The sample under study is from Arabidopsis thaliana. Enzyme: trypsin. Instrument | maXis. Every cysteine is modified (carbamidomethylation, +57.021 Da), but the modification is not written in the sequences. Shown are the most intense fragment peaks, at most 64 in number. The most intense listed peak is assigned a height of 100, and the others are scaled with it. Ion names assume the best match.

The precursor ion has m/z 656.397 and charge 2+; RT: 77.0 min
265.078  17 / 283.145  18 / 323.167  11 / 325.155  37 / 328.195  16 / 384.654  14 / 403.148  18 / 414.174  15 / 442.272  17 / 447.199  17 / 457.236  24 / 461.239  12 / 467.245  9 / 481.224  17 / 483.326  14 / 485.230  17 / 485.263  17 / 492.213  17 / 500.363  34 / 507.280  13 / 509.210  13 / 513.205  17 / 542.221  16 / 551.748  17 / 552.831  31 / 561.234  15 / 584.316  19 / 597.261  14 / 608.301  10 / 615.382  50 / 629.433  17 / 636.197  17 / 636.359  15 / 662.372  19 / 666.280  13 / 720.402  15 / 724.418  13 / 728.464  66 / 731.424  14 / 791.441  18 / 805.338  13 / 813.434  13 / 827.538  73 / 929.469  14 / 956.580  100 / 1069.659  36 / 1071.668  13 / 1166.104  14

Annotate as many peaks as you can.
| m/z | ion |
|---|---|
| 467.245 | b4-H2O |
| 483.326 | y4-NH3 |
| 485.263 | b4 |
| 500.363 | y4 |
| 615.382 | y5 |
| 728.464 | y6 |
| 827.538 | y7 |
| 956.580 | y8 |
| 1069.659 | y9 |

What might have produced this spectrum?
EIIEVLDVLLR, 0.99

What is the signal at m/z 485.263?
It is b4 at m/z 485.263: the first 4 residues (EIIE), charge 1+.